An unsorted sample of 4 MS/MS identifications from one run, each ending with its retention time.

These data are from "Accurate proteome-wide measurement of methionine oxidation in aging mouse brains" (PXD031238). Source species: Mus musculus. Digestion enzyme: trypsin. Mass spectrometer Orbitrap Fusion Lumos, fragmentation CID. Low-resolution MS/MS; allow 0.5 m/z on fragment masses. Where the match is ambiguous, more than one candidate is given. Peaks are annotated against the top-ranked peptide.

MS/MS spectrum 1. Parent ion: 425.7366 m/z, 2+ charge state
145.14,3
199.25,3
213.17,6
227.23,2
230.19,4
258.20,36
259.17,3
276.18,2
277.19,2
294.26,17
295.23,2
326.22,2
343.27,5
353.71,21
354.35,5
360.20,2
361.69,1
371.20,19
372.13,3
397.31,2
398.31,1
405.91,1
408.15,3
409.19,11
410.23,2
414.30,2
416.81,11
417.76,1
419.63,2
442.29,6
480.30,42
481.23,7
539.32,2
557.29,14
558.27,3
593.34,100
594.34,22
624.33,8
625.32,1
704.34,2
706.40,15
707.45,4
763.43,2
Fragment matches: y2 +FK (294.26), y3 +D (409.19), y4 +A (480.30), y5 +L (593.34), y6 +I (706.40), y6^2 (353.71), b2 +SG (145.14), b3 +I (258.20), b4 +L (371.20), b5 +A (442.29), b6 +D (557.29), b7 +F (704.34), a3 (230.19), a4 (343.27), precursor-H2O^2 (416.81), b4+i (372.13), y3+i (410.23), y4+i (481.23), b6+i (558.27), y5+i (594.34), y6+i (707.45)
Assignment: SGILADFK, secure
Recorded at 47.7 min

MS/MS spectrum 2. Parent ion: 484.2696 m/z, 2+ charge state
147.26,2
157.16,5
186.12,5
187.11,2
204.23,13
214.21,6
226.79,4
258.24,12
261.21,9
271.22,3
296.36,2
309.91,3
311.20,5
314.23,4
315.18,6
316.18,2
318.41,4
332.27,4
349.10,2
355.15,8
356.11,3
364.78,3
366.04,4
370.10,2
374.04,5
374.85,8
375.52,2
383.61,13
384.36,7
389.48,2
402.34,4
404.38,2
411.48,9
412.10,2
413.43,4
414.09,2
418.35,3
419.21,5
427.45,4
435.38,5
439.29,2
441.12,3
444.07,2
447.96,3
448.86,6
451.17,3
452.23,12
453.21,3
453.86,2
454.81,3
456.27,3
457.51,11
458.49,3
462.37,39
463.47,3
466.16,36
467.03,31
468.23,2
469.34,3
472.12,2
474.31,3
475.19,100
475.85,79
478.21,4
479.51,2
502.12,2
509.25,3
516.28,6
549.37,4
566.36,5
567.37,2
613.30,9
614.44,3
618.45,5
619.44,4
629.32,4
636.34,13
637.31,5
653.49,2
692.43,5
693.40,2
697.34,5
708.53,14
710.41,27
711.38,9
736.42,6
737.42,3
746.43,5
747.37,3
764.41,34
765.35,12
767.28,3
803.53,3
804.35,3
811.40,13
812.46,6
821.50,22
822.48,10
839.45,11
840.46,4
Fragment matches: y2 +GK (204.23), y3 +Q (332.27), y4 +S (419.21), y5 +P (516.28), y6 +P (613.30), y7 +P (710.41), y8 +T (811.40), b2 +RT (258.24), b3 +P (355.15), b4 +P (452.23), b5 +P (549.37), b6 +S (636.34), b7 +Q (764.41), b8 +G (821.50), b8^2 (411.48), y2-H2O (186.12), y3-H2O (314.23), y3-NH3 (315.18), b7-H2O (746.43), precursor-H2O^2 (475.19), b3+i (356.11), b4+i (453.21), y6+i (614.44), b6+i (637.31), y7+i (711.38), b7+i (765.35), y8+i (812.46), b8+i (822.48)
Assignment: RTPPPSQGK, secure
Recorded at 11.3 min

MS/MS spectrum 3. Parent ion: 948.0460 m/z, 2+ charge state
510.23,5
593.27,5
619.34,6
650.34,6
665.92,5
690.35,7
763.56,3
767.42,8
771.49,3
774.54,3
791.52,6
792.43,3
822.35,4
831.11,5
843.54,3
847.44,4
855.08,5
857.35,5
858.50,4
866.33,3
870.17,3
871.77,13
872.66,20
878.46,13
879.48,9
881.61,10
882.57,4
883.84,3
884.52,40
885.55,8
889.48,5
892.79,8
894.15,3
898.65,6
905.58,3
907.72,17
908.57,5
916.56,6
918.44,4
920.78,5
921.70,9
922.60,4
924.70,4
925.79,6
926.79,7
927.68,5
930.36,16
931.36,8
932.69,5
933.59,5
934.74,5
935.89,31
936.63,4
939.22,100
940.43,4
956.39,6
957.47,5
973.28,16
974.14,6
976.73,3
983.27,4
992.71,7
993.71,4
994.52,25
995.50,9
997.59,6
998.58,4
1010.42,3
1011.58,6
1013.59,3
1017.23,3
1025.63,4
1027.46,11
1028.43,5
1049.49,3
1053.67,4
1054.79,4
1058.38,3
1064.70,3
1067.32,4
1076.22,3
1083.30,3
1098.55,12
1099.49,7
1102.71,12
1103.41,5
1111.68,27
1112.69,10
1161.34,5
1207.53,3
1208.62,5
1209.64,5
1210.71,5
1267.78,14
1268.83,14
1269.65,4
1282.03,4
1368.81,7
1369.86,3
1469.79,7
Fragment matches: y8 (884.52), y9 +I (997.59), y10 +N (1111.68), y11 +V (1210.71), y12 +G (1267.78), y13 +T (1368.81), y14 +T (1469.79), b10 (1011.58), b5-NH3 (510.23), b8-NH3 (767.42), b9-NH3 (881.61), b10-NH3 (994.52), precursor-H2O^2 (939.22), b9-NH3+i (882.57), y8+i (885.55), b10-NH3+i (995.50), y9+i (998.58), y10+i (1112.69), y12+i (1268.83), y13+i (1369.86)
Assignment: QPSITTGVNIPIITELAK, secure
Recorded at 77.8 min

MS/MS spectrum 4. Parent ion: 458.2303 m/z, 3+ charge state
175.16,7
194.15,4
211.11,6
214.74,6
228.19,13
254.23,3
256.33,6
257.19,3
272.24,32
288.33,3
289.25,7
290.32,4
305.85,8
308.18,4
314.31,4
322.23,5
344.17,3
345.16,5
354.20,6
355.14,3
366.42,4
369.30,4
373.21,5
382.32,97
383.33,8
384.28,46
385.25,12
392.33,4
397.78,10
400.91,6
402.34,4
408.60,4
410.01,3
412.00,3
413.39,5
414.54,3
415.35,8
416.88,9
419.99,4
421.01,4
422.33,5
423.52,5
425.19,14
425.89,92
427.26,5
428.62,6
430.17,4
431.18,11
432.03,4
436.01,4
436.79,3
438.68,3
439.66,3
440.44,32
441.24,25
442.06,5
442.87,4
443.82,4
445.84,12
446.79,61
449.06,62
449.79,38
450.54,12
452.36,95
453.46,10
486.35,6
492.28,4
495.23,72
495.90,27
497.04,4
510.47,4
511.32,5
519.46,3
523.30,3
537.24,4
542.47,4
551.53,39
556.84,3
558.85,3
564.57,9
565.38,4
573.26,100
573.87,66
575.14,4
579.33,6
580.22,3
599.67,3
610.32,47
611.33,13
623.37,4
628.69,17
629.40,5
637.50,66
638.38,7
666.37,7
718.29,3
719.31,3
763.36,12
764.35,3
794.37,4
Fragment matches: y1 +R (175.16), y2 +P (272.24), y4 +C[Trioxidation]R (579.33), y5 +S (666.37), y6 +P (763.36), y6^2 (382.32), y7^2 +E (446.79), y8^2 +P (495.23), y9^2 +R (573.26), y10^2 +Q (637.50), b2 +VQ (228.19), b3 +R (384.28), b5 +PE (610.32), b5^2 (305.85), b7 +PS (794.37), b7^2 (397.78), b9^2 +C[Trioxidation]R (551.53), precursor-H2O^3 (452.36), b3+i (385.25), y4+i (580.22), b5+i (611.33), y6+i (764.35)
Assignment: VQRPEPSC[Trioxidation]RPR, probable
Recorded at 15.9 min